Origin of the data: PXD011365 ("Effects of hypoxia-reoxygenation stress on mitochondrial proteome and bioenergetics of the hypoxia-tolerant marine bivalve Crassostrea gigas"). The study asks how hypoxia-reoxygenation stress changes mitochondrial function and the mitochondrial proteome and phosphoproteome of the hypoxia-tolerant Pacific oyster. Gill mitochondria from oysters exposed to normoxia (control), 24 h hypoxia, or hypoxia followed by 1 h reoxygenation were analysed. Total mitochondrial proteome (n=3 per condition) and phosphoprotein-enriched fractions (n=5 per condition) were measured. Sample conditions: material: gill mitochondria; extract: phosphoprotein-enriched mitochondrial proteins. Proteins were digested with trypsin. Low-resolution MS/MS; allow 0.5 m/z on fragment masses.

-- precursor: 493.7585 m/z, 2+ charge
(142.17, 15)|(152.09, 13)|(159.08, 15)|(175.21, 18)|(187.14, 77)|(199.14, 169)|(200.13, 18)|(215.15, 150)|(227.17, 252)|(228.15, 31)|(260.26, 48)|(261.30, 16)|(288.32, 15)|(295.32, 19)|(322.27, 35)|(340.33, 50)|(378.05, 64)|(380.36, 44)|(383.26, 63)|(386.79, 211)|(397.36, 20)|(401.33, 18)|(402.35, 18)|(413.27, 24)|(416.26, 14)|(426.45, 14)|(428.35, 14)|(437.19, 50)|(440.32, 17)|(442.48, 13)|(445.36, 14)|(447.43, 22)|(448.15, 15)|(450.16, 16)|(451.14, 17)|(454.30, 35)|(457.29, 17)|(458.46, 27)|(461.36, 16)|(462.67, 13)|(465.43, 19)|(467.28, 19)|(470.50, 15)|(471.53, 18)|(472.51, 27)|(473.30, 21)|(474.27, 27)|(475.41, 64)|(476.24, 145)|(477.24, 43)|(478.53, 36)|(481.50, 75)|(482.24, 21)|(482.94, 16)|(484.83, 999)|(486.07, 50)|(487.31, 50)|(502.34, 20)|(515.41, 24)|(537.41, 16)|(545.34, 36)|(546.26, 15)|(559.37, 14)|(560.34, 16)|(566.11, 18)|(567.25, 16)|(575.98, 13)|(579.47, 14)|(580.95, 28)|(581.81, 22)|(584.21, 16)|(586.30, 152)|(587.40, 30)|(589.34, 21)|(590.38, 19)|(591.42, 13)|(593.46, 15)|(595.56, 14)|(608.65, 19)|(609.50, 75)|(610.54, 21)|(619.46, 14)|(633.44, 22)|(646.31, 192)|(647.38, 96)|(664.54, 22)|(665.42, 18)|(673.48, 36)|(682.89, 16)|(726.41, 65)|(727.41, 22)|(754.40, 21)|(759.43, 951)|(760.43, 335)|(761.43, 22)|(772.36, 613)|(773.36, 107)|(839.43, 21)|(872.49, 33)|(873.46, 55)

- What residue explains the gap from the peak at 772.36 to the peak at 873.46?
  The match is threonine (T): gap 101.10, residue mass 101.05.

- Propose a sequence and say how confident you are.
  LTWTYFR
Chance of being right: 99%

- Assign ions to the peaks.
  m/z 322.27: y2
m/z 586.30: y4
m/z 772.36: y5
m/z 386.79: y5^2
m/z 873.46: y6
m/z 437.19: y6^2
m/z 215.15: b2
m/z 754.40: y5-H2O
m/z 383.26: b3-H2O
m/z 187.14: a2
m/z 474.27: a4
m/z 484.83: prec-H2O^2
m/z 587.40: y4 M+1
m/z 773.36: y5 M+1

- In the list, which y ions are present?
  y2, y4, y5 and y6.